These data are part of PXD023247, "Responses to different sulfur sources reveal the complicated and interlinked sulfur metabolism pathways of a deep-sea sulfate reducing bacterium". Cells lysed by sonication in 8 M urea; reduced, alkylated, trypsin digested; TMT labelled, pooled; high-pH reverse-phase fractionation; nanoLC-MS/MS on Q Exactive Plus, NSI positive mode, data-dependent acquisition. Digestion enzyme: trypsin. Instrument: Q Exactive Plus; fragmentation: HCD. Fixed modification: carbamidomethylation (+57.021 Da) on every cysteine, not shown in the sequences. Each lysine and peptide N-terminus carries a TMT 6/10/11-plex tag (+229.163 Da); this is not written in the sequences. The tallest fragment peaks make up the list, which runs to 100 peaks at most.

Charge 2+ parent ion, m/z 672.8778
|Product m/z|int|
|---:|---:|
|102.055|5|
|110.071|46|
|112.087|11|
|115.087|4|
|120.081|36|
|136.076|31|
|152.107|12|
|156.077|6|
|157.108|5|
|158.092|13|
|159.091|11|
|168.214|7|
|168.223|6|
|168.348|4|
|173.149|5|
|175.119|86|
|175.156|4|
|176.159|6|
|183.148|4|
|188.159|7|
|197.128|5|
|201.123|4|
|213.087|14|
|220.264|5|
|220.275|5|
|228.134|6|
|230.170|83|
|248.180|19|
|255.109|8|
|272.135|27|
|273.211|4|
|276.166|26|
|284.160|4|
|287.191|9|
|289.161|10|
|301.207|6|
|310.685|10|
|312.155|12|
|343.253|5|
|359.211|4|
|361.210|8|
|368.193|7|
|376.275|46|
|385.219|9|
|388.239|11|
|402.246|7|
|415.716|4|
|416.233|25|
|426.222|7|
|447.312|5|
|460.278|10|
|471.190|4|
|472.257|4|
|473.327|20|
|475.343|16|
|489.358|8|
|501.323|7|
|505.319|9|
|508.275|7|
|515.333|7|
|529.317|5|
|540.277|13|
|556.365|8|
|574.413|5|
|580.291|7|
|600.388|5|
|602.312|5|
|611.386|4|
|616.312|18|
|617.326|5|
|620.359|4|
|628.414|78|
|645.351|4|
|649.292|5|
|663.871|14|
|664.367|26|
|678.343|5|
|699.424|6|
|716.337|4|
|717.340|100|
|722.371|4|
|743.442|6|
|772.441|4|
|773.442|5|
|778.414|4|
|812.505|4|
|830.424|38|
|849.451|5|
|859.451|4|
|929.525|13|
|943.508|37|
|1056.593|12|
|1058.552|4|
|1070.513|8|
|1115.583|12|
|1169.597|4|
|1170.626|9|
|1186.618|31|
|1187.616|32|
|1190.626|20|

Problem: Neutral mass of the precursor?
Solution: 1343.741 Da, i.e. (m/z − 1.00728) × 2.

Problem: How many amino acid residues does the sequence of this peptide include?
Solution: A total of 9 residues.

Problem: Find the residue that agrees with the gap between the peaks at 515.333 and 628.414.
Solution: The observed gap, 113.081, agrees with the residue mass of leucine or isoleucine (L/I), 113.084.

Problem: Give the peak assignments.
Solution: 175.119 = y1, 289.161 = y2, 402.246 = y3, 515.333 = y4, 628.414 = y5, 743.442 = y6, 929.525 = y7, 1058.552 = y8, 287.191 = b1, 416.233 = b2, 602.312 = b3, 717.340 = b4, 830.424 = b5, 943.508 = b6, 1056.593 = b7, 1170.626 = b8, 157.108 = y1-H2O, 158.092 = y1-NH3, 272.135 = y2-NH3, 385.219 = y3-NH3, 611.386 = y5-NH3, 388.239 = a2, 663.871 = prec-H2O^2, 664.367 = prec-NH3^2, 228.134 = internal LN, 102.055 = imm E, 112.087 = imm R-NH3, 159.091 = imm W, 230.170 = cleaved tag

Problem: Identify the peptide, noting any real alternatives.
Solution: GEWDILLNR
ID confidence: 99%
Other candidates: none found
Probably mixed in: ASLVGDFNDWDKDAAPM(+15.99)K (4+), giving 376.275 = y1, 501.323 = b3, 600.388 = b4, 620.359 = y3, 772.441 = b6